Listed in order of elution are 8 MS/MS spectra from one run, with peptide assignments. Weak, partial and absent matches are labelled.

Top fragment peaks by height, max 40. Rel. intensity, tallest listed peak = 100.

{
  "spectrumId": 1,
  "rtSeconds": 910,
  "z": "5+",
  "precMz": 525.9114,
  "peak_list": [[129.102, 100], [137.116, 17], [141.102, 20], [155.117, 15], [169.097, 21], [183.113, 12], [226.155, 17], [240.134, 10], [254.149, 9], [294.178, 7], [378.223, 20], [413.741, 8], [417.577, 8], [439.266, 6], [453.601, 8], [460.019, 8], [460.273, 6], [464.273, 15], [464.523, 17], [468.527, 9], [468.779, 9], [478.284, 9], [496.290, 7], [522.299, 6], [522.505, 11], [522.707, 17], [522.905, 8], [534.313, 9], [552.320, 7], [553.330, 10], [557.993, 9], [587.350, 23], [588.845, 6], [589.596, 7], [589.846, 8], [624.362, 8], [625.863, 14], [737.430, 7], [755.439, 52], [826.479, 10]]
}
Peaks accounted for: 129.102 is y1-H2O | 183.113 is b2-NH3 | 240.134 is int. AAP | 254.149 is b3-NH3 | 294.178 is y6(2+) | 378.223 is y8(2+) | 413.741 is y9(2+) | 417.577 is y13(3+) | 439.266 is b5 | 468.779 is y10-H2O(2+) | 496.290 is int. PAQKA | 522.505 is prec-NH3(5+) | 522.707 is prec-NH3(5+) 13C | 522.905 is prec-NH3(5+) 13C2 | 557.993 is b17(3+) | 587.350 is y6 | 588.845 is b12(2+) | 625.863 is y13(2+) | 737.430 is y8-H2O | 755.439 is y8 | 826.479 is y9
Matches:
#1 KAAPAPKAQKGQKAPAQKAPAPKASGK	good

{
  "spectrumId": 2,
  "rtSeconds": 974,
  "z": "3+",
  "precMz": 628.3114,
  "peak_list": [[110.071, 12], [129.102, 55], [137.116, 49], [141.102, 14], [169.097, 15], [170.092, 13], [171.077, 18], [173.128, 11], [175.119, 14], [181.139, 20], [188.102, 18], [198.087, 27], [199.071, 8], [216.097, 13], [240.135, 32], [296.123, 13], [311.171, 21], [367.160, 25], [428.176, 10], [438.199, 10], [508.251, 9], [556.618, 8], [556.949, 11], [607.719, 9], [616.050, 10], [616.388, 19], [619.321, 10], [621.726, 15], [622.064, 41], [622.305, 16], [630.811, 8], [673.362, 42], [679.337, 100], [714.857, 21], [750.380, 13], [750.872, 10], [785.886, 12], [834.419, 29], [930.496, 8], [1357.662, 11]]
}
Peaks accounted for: 141.102 is int. PA-CO | 169.097 is int. PA | 175.119 is y1 | 188.102 is a2 | 198.087 is b2-H2O | 199.071 is b2-NH3 | 216.097 is b2 | 240.135 is int. PAA | 296.123 is b3-NH3 | 311.171 is int. PAAA | 367.160 is b4-NH3 | 428.176 is int. PGGTD | 438.199 is b5-NH3 | 508.251 is b6-H2O | 556.618 is y17(3+) | 556.949 is y17(3+) 13C | 622.305 is prec-H2O(3+) | 630.811 is y12(2+) | 673.362 is y6 | 679.337 is y13(2+) | 714.857 is y14(2+) | 750.380 is y15(2+) | 785.886 is y16(2+) | 834.419 is y17(2+) | 930.496 is y8 | 1357.662 is y13
Matches:
#1 QSPAAAPGGTDEKPSGKER	firm

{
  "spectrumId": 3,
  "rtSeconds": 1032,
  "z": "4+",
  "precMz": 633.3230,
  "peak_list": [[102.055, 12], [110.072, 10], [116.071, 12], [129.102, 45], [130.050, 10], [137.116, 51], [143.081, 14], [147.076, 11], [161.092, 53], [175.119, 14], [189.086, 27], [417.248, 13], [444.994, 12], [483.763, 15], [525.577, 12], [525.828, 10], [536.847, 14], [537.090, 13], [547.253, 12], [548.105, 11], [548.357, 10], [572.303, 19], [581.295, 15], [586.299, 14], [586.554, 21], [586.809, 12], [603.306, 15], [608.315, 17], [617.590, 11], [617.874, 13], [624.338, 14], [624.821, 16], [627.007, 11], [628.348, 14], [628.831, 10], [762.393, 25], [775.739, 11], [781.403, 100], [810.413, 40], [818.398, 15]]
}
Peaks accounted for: 102.055 is immonium E | 110.072 is immonium H | 143.081 is int. AA | 161.092 is a2 | 175.119 is y1 | 189.086 is b2 | 417.248 is y3 | 586.299 is y21(4+) | 586.554 is y21(4+) 13C | 586.809 is y21(4+) 13C2 | 603.306 is y5 | 762.393 is y20(3+) | 781.403 is y21(3+) | 810.413 is y22(3+) | 818.398 is y8
Matches:
#1 TSGPERPPEKPRKHDSGAADLER	good

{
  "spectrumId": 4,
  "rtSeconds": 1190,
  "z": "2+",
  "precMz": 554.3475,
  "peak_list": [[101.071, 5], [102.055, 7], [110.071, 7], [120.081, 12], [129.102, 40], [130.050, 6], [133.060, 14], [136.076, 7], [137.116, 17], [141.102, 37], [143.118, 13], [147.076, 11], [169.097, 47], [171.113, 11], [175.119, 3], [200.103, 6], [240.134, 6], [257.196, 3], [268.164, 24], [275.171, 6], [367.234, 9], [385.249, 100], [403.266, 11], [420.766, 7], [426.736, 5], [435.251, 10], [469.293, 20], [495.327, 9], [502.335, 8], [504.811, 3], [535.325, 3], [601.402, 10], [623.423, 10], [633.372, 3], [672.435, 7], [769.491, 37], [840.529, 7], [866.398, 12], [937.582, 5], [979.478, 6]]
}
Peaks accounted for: 101.071 is immonium Q | 130.050 is y1-NH3 | 141.102 is int. AP-CO | 143.118 is a2 | 147.076 is y1 | 169.097 is int. AP | 171.113 is b2 | 240.134 is int. APA | 257.196 is int. KK | 268.164 is b3 | 275.171 is y2 | 367.234 is int. PAVV | 385.249 is y7(2+) | 403.266 is y3 | 420.766 is y8(2+) | 469.293 is y9(2+) | 495.327 is int. PAVVK | 502.335 is y4 | 504.811 is y10(2+) | 535.325 is int. PAPAVV | 601.402 is y5 | 623.423 is int. PAVVKK | 672.435 is y6 | 769.491 is y7 | 840.529 is y8 | 937.582 is y9
Matches:
#1 VAPAPAVVKKQ	firm

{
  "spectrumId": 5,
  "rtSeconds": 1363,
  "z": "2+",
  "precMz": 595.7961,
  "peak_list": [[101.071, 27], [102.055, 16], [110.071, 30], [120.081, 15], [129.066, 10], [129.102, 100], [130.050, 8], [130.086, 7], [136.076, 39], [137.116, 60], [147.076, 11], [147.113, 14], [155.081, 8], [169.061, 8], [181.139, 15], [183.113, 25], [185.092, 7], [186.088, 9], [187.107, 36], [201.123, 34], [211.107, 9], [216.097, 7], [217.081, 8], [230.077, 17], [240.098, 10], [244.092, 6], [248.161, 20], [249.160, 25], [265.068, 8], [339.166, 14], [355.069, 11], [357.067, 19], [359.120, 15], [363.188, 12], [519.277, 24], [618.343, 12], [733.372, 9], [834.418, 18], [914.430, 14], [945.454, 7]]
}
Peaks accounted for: 101.071 is immonium Q | 102.055 is a1 | 129.102 is y1-H2O | 130.086 is y1-NH3 | 147.113 is y1 | 201.123 is a2 | 211.107 is b2-H2O | 248.161 is y2 | 339.166 is b3-H2O | 363.188 is y3 | 519.277 is y5 | 618.343 is y6 | 733.372 is y7 | 834.418 is y8 | 945.454 is y9-NH3
Matches:
#1 EVQTDVGVDTK	firm

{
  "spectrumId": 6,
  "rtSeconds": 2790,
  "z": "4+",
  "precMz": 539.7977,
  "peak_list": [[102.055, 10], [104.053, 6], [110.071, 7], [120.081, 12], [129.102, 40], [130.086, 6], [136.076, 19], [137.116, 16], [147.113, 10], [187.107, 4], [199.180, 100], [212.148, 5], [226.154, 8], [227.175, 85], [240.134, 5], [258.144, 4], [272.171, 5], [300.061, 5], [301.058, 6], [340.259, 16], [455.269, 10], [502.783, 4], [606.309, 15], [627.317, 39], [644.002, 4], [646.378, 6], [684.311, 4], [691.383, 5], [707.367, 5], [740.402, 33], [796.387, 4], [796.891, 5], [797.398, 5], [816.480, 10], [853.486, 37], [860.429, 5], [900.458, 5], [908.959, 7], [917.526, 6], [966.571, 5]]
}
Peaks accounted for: 102.055 is immonium E | 129.102 is y1-H2O | 130.086 is y1-NH3 | 147.113 is y1 | 199.180 is a2 | 226.154 is int. PK | 227.175 is b2 | 258.144 is y2-H2O | 340.259 is b3 | 502.783 is y9(2+) | 606.309 is y16(3+) | 644.002 is y17(3+) | 646.378 is y5 | 796.387 is y14(2+) | 796.891 is y14(2+) 13C | 797.398 is y14(2+) 13C2 | 816.480 is y7 | 860.429 is y15(2+) | 908.959 is y16(2+) | 917.526 is y8
Matches:
#1 ILLPKDVEDESTGLEKIEK	firm

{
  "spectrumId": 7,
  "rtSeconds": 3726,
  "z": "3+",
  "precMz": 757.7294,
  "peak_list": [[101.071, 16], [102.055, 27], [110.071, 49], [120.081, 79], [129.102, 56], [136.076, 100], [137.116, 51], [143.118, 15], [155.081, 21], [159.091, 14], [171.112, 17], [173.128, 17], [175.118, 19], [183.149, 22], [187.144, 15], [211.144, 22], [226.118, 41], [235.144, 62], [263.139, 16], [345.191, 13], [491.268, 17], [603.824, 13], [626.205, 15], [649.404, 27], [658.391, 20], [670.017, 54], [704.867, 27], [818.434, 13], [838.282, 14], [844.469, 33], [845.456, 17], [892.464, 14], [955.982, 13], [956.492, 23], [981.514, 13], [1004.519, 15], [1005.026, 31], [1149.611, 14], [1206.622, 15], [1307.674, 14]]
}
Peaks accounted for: 101.071 is immonium Q | 102.055 is immonium E | 110.071 is immonium H | 120.081 is immonium F | 136.076 is immonium Y | 155.081 is int. PG | 159.091 is immonium W | 175.118 is y1 | 226.118 is int. PGA | 235.144 is a2 | 263.139 is b2 | 491.268 is y7(2+) | 603.824 is y10(2+) | 658.391 is y5 | 670.017 is y18(3+) | 704.867 is y12(2+) | 818.434 is y14(2+) | 844.469 is y6 | 955.982 is y17(2+) | 956.492 is y17(2+) 13C | 981.514 is y7 | 1004.519 is y18(2+) | 1005.026 is y18(2+) 13C | 1149.611 is y9 | 1206.622 is y10 | 1307.674 is y11
Matches:
#1 VYPGAFNLTTGPAHWELLQR with an M+1 precursor	good

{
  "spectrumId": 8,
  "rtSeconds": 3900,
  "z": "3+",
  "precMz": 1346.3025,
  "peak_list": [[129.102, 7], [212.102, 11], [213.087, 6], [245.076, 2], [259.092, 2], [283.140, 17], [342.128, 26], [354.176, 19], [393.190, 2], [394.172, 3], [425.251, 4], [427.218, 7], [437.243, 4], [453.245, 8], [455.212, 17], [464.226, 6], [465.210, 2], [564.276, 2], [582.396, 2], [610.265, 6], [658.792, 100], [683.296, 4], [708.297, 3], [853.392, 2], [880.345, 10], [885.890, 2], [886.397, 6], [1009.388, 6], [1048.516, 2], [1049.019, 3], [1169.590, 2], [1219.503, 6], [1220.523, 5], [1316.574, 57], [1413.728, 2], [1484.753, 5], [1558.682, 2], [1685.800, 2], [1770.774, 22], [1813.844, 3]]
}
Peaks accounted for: 212.102 is int. PN | 213.087 is int. PD | 245.076 is int. DE | 259.092 is int. EE | 283.140 is int. PNA | 342.128 is int. PDE | 354.176 is int. PNAA | 393.190 is y3 | 453.245 is int. PNAAV | 455.212 is int. PDEI | 464.226 is y4 | 610.265 is y11(2+) | 658.792 is y12(2+) | 708.297 is y6 | 880.345 is y8 | 885.890 is y16(2+) | 886.397 is y16(2+) 13C | 1009.388 is y9 | 1048.516 is b20(2+) | 1049.019 is b20(2+) 13C | 1219.503 is y11 | 1316.574 is y12 | 1413.728 is b13 | 1484.753 is b14 | 1558.682 is y14 | 1770.774 is y16 | 1813.844 is b35-NH3(2+)
Matches:
#1 MIKLGLGIDEDEVAAEEPNAAVPDEIPPLEGDEDASRM with an M+1 precursor	fair
#2 MIKLGLGIDEDEVAAEEPN[+0.9840]AAVPDEIPPLEGDEDASRM	speculative

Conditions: In terms of species, the sample is from Homo sapiens. The study combines limited proteolysis with SILAC to find proteins whose conformation differs between the non-tumorigenic breast epithelial cell line MCF-10A and the breast cancer cell line MCF-7. Lysates from the two labelled cell lines were mixed and digested either with proteinase K then trypsin, or with trypsin alone. MCF-7 versus MCF-7 mixes served as a null control. Sample details: material: cell lysate; method: SILAC, Q Exactive; silac pair: MCF-10A vs MCF-7. Precursor fragmentation: HCD.